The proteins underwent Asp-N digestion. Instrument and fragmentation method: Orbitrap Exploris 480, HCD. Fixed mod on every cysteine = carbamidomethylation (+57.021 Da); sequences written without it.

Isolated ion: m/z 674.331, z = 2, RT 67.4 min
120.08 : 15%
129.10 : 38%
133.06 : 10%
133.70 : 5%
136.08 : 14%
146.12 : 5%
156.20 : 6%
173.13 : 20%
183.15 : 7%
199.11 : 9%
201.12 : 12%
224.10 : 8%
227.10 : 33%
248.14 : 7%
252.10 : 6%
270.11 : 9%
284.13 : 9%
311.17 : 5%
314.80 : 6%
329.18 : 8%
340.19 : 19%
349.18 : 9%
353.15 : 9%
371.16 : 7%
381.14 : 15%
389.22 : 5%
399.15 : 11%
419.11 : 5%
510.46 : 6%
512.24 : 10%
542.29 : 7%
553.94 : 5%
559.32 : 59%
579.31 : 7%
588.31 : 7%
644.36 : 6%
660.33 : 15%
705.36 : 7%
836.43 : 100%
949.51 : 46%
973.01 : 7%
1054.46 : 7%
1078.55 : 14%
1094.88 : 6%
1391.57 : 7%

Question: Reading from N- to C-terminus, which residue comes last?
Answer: Serine, symbol S.

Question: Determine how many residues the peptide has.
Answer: The peptide has 12 residues.

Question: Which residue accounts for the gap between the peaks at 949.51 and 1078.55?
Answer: The interval measures 129.04 and matches glutamate (E), residue mass 129.04.

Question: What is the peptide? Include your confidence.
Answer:
1) DGPELYNPIRSS, probability 99%

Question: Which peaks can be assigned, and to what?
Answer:
836.43 y7
559.32 y5
949.51 y8
227.10 internal PE
340.19 internal PEL
381.14 b4-H2O
1078.55 y9
136.08 immonium Y
399.15 b4
512.24 b5
349.18 y3
199.11 internal PE-CO
284.13 internal GPE
270.11 b3
579.31 y10-H2O^2
588.31 y10^2
542.29 y5-NH3
371.16 a4
252.10 b3-H2O

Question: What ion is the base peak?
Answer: Ion: y7. m/z: 836.43. Corresponds to the last 7 residues (YNPIRSS), charge 1+.

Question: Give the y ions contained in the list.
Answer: y3, y5, y7, y8, y9 and y10.